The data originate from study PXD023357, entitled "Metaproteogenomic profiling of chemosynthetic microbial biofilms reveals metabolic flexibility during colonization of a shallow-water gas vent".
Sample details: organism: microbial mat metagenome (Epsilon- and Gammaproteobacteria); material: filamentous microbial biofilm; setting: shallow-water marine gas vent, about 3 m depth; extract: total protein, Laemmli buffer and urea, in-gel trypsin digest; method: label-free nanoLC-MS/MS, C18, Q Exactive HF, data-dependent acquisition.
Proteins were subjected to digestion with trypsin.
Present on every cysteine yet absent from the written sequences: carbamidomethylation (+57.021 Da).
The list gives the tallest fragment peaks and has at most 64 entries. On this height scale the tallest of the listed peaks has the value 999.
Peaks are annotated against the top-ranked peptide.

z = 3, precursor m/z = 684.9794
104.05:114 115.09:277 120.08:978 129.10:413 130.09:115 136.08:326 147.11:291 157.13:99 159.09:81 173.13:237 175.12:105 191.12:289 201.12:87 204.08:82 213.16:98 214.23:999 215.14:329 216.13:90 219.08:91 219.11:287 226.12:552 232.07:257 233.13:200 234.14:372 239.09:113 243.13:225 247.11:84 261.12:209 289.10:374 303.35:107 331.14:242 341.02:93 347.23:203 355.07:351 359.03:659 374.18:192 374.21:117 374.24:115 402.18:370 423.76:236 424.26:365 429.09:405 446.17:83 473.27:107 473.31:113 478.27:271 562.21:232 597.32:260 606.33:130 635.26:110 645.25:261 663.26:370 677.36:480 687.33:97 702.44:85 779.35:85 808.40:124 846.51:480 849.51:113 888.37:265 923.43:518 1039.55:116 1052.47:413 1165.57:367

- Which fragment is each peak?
  y1 +K 147.11
y2 +S 234.14
y3 +L 347.23
y4 +M 478.27
y5 +Q 606.33
y6 +A 677.36
y7 +M 808.40
y8 +D 923.43
y9 +E 1052.47
y10 +L 1165.57
b2 +CA 232.07
b3 +G 289.10
b4 +I 402.18
b5 +C 562.21
b6 +T 663.26
b8 +PQ 888.37
y1-H2O 129.10
y1-NH3 130.09
y2-H2O 216.13
y12-NH3^2 687.33
b6-H2O 645.25
a2 204.08
a4 374.18
a6 635.26
GIC internal 331.14
DMAQ internal 446.17
Imm-M 104.05

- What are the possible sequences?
  - CAGICTPQLEDMAQMLSK | 99%

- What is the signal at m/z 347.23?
  The ion y3 gives the peak at m/z 347.23; it corresponds to the last 3 residues (LSK), charge 1+.